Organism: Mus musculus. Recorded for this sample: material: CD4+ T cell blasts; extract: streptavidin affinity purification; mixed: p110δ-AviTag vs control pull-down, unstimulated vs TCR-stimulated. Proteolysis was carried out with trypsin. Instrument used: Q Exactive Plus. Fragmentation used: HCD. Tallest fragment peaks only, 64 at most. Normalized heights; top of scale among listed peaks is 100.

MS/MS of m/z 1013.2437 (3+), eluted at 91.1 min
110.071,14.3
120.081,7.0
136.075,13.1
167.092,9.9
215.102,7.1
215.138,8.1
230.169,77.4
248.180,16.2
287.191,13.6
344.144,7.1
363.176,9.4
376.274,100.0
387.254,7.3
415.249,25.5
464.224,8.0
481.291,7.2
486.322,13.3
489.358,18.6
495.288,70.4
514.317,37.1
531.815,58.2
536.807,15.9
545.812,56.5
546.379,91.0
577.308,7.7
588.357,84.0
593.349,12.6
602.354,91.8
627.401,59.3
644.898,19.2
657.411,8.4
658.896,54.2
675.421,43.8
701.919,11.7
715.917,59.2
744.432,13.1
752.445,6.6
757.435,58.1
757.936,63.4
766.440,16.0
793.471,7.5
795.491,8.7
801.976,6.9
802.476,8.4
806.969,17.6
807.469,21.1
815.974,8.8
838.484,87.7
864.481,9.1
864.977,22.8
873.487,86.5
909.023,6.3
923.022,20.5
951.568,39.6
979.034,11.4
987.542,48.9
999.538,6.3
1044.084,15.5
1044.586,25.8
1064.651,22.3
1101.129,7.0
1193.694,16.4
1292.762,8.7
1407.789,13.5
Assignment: [TMT6plex]-GQVLPAH[Carbamidomethyl]TLLNTVDVELIYEGIK[TMT6plex], 90%
Modifications: a TMT 6/10/11-plex tag on the N-terminus, carbamidomethylation on H7 and a TMT 6/10/11-plex tag on K23 | Error: -5.7 ppm | Intensity explained: 85% | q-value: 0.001 | Protein's organism: Mus musculus | Measured neutral mass: 3036.709 Da | Order taken from the database: P5-A6
Fragment assignments:
110.071,14.3 <imm H>
120.081,7.0 <unknown>
136.075,13.1 <imm Y>
167.092,9.9 <unknown>
215.102,7.1 <internal VD>
215.138,8.1 <internal TL>
230.169,77.4 <intact tag>
248.180,16.2 <unknown>
287.191,13.6 <b_1>
344.144,7.1 <internal DVE>
363.176,9.4 <internal PAH[Carbamidomethyl]>
376.274,100.0 <y_1>
387.254,7.3 <a_2>
415.249,25.5 <b_2>
464.224,8.0 <internal PAH[Carbamidomethyl]T>
481.291,7.2 <unknown>
486.322,13.3 <a_3>
489.358,18.6 <y_2>
495.288,70.4 <b_7^2>
514.317,37.1 <b_3>
531.815,58.2 <unknown>
536.807,15.9 <b_8-18^2>
545.812,56.5 <b_8^2>
546.379,91.0 <y_3>
577.308,7.7 <internal PAH[Carbamidomethyl]TL>
588.357,84.0 <unknown>
593.349,12.6 <b_9-18^2>
602.354,91.8 <b_9^2>
627.401,59.3 <b_4>
644.898,19.2 <unknown>
657.411,8.4 <y_4-18>
658.896,54.2 <b_10^2>
675.421,43.8 <y_4>
701.919,11.7 <unknown>
715.917,59.2 <b_11^2>
744.432,13.1 <unknown>
752.445,6.6 <unknown>
757.435,58.1 <b_12-18^2>
757.936,63.4 <b_12-18^2 13C>
766.440,16.0 <b_12^2>
793.471,7.5 <unknown>
795.491,8.7 <b_6>
801.976,6.9 <unknown>
802.476,8.4 <unknown>
806.969,17.6 <b_13-18^2>
807.469,21.1 <b_13-17^2>
815.974,8.8 <b_13^2>
838.484,87.7 <y_5>
864.481,9.1 <b_14-18^2>
864.977,22.8 <b_14-17^2>
873.487,86.5 <b_14^2>
909.023,6.3 <unknown>
923.022,20.5 <b_15^2>
951.568,39.6 <y_6>
979.034,11.4 <b_16-17^2>
987.542,48.9 <b_16^2>
999.538,6.3 <unknown>
1044.084,15.5 <b_17^2>
1044.586,25.8 <b_17^2 13C>
1064.651,22.3 <y_7>
1101.129,7.0 <unknown>
1193.694,16.4 <y_8>
1292.762,8.7 <y_9>
1407.789,13.5 <y_10>